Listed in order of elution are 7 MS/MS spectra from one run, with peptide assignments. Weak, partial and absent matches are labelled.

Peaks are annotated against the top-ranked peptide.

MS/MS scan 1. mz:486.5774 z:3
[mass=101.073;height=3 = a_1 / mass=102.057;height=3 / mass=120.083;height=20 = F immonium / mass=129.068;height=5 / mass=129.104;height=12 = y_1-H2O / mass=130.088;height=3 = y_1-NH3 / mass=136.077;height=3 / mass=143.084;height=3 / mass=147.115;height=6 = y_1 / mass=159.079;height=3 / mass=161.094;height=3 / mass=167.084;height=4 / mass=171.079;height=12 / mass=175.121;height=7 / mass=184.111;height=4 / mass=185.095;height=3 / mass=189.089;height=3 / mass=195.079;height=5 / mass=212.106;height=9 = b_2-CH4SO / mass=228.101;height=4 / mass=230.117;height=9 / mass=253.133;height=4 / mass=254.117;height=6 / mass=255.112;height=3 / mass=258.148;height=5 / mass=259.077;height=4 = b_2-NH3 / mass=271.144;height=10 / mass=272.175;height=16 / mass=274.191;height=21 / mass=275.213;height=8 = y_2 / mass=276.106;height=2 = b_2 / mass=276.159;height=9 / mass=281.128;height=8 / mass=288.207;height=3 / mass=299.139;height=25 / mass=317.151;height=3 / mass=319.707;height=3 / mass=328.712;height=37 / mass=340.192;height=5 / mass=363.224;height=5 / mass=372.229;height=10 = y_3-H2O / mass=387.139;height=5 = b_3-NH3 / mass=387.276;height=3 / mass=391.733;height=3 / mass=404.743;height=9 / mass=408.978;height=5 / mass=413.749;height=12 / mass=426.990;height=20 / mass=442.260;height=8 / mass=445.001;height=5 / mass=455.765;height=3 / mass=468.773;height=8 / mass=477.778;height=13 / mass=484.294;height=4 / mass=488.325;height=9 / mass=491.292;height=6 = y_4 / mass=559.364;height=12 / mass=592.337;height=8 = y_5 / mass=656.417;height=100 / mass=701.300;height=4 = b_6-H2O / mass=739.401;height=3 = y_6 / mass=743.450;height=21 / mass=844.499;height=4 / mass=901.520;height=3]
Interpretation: QM[+15.9949]QLSDFTTDKK
Posterior probability: 0.90
Mods: oxidation on M2 | Taxon: Carnobacterium maltaromaticum | Residues whose order the peaks leave open: Q1-M2, Q3-D6, T9-D10
Likely interfering peptide: AGTSPATVIR (2+), giving b_2 129.068; y_1 175.121; b_3 230.117; y_2 288.207; b_4 317.151; y_3 387.276; y_4 488.325; y_5 559.364; y_6 656.417; y_7 743.450; y_8 844.499; y_9 901.520

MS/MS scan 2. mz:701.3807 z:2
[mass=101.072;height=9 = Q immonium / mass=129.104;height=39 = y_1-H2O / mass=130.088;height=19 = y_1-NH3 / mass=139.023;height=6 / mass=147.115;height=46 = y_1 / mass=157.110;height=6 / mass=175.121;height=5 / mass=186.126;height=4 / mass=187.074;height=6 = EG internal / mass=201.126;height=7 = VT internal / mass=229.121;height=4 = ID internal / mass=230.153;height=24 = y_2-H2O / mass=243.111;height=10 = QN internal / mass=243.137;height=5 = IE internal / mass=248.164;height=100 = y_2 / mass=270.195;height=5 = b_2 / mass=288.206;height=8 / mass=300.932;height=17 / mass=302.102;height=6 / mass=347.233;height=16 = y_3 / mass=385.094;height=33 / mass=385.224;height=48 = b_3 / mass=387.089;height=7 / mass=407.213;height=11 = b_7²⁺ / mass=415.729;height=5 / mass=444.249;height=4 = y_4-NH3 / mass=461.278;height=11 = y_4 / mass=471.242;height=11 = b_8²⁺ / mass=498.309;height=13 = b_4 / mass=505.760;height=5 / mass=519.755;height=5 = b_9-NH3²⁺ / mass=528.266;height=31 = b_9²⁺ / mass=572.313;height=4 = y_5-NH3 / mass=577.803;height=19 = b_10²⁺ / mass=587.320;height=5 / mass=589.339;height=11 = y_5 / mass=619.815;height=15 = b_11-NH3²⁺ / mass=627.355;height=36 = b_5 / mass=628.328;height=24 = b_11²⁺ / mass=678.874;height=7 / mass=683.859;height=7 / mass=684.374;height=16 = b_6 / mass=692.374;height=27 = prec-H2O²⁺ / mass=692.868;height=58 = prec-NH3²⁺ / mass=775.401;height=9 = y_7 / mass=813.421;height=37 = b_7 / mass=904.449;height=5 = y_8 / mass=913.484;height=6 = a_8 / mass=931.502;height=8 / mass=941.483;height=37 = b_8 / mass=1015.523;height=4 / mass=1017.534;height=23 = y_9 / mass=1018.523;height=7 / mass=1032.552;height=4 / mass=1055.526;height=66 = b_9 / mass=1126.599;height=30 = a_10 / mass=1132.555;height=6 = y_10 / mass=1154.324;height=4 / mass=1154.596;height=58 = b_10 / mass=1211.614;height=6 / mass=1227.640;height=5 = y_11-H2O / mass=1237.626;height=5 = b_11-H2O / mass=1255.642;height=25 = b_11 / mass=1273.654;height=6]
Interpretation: RIDIEGEQNVTK
Posterior probability: 0.99
Mods: none | Taxon: Carnobacterium maltaromaticum | Residues whose order the peaks leave open: R1-I2

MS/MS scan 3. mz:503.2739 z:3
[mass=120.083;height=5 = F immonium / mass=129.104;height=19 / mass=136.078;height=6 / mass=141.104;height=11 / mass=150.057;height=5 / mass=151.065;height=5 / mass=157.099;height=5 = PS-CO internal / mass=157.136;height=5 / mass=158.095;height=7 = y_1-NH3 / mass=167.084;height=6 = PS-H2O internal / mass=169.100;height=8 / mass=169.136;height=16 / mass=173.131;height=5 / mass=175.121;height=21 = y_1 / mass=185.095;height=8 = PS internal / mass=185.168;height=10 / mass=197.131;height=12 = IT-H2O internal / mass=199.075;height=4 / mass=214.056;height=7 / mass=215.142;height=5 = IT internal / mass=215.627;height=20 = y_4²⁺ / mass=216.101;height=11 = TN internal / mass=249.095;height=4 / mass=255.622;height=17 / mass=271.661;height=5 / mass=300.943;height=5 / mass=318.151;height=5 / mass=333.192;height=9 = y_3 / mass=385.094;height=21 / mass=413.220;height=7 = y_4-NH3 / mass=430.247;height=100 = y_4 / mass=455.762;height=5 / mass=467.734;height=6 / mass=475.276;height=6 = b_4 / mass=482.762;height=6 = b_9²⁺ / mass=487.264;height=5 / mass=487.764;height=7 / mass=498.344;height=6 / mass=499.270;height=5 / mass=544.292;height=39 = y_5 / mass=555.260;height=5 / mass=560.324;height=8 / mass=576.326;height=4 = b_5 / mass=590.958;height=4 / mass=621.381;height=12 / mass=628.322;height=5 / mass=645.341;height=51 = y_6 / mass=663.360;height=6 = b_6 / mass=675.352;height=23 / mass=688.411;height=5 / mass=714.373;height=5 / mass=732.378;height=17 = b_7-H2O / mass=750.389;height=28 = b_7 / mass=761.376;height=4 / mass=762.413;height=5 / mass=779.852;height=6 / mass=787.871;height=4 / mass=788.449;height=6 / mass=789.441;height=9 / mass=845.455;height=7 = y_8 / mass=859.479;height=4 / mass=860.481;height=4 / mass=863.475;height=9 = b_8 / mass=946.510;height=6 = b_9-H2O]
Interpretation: KAQFTSSITNPSAR
Posterior probability: 0.99
Mods: none | Residues whose order the peaks leave open: K1-F4, S12-A13

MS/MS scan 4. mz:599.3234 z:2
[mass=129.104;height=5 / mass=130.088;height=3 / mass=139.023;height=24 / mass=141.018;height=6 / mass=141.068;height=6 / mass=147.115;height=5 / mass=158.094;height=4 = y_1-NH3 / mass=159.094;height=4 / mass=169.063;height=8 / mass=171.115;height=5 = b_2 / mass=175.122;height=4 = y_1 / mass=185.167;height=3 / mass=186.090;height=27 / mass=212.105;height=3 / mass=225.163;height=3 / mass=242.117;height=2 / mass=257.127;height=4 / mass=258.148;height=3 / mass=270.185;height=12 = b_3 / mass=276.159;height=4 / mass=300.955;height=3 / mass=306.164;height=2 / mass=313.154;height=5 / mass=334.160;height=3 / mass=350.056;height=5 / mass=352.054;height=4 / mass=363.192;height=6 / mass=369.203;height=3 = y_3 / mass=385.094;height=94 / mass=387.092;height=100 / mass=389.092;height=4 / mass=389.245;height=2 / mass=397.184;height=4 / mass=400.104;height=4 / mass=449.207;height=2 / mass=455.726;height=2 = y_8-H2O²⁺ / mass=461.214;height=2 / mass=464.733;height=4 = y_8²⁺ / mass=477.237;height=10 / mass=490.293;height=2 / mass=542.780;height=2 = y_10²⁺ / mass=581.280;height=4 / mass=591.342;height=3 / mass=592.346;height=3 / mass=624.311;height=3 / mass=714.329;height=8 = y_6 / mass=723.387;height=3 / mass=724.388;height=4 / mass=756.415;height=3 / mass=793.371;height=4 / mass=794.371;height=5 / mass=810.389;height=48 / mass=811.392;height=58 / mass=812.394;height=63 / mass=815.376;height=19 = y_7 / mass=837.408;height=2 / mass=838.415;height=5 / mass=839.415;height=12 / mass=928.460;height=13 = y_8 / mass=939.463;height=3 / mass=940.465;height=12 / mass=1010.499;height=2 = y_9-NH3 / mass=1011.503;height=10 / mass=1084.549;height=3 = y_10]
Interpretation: IGVLTDTEGHR
Posterior probability: 0.90
Mods: none | Taxon: Carnobacterium maltaromaticum | Residues whose order the peaks leave open: D6-E8, G9-H10
Likely interfering peptide: ANATDMTTIEK (2+), giving y_1 147.115; b_2 186.090; b_3 257.127; y_2 276.159; y_3 389.245; y_4 490.293; y_5 591.342; y_7 837.408

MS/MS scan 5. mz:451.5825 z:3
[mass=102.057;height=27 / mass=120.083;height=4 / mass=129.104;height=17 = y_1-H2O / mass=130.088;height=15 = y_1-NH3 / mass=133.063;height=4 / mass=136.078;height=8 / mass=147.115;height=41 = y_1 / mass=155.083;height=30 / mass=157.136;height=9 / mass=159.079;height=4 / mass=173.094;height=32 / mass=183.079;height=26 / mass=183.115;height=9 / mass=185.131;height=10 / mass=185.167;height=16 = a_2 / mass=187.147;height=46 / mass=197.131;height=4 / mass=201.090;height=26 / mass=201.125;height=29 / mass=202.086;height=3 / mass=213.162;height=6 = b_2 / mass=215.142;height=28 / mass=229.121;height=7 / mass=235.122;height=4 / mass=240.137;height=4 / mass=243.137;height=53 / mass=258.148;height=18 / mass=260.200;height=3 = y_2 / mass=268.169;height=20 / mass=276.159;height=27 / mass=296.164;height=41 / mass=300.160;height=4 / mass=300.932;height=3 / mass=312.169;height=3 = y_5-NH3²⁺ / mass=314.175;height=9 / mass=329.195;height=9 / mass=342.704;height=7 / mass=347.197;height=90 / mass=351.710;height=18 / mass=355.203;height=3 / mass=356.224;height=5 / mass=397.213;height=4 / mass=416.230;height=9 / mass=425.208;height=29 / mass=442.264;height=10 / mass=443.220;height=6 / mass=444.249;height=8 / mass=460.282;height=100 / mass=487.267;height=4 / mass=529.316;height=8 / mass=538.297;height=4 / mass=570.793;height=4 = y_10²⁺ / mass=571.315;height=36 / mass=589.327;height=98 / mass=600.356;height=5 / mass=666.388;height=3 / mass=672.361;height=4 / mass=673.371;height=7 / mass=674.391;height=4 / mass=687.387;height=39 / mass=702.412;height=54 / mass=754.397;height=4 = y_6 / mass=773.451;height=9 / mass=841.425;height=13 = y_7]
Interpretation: VLADISNDQHLK
Posterior probability: 0.90
Mods: none | Taxon: Carnobacterium maltaromaticum | Residues whose order the peaks leave open: V1-L2, A3-I5, N7-H10
Likely interfering peptide: TLSALSPGR (2+), giving b_2 215.142; y_3 329.195; y_4 416.230; y_5 529.316; y_6 600.356; y_7 687.387

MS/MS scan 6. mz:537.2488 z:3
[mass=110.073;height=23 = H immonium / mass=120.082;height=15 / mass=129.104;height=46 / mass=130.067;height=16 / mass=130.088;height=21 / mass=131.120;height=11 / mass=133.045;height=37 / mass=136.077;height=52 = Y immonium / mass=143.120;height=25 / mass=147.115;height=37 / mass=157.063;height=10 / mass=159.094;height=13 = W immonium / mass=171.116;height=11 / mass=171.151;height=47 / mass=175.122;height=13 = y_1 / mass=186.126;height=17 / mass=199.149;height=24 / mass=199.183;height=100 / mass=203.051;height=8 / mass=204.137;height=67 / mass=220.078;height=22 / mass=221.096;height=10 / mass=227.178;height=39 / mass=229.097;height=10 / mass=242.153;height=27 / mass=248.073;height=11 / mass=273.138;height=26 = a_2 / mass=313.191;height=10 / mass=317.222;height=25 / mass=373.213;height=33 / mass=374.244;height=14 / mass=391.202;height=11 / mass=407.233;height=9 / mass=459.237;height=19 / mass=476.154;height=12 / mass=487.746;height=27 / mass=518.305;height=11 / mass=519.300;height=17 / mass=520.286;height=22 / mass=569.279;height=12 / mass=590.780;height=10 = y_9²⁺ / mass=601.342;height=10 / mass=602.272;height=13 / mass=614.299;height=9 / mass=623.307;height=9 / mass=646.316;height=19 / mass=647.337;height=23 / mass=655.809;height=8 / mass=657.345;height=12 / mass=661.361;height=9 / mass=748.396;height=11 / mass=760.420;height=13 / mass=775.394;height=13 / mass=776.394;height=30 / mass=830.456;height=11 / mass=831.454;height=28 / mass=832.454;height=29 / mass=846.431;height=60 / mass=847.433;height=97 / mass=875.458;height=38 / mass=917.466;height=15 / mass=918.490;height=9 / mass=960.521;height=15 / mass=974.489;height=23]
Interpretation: NWESQYHM[+15.9949]TLER
Posterior probability: 0.60

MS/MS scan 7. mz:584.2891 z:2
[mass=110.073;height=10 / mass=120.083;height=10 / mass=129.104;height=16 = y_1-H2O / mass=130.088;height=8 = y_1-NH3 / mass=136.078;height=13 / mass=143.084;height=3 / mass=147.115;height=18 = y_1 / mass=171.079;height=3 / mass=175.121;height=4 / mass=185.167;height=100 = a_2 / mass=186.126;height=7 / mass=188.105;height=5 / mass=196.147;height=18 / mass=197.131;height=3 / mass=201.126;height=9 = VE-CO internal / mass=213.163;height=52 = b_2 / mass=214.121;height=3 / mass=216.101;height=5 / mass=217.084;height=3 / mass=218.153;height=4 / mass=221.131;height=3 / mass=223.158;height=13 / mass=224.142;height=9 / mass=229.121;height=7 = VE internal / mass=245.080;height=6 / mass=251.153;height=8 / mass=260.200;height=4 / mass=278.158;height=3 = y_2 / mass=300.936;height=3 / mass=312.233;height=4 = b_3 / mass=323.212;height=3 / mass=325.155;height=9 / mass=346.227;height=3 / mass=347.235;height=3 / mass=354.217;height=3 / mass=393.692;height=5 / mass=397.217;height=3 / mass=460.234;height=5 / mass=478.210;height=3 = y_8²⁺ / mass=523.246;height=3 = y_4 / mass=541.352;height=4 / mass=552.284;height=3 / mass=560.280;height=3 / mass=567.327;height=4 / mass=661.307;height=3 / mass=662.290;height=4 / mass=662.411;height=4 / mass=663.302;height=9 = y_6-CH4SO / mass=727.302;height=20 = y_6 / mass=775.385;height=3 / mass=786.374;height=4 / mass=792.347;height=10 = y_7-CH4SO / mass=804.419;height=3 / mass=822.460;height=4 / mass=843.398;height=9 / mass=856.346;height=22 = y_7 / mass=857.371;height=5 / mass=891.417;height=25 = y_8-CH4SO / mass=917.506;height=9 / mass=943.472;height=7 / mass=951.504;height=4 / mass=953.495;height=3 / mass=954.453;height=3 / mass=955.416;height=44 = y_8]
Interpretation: VIVEGM[+15.9949]NMMK
Posterior probability: 0.90
Other possibilities: VIVEGMNM[+15.9949]MK (prob. 0.05)
Mods: oxidation on M6 | Taxon: Carnobacterium maltaromaticum | Residues whose order the peaks leave open: V1-I2, G5-M6, N7-M8

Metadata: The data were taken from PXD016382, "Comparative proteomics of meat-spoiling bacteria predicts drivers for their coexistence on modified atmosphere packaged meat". Sample details: material: bacterial cells; medium: meat simulation medium; time: exponential growth phase. Protein digestion was performed with trypsin. Spectra from Q Exactive HF-X, fragmentation method HCD.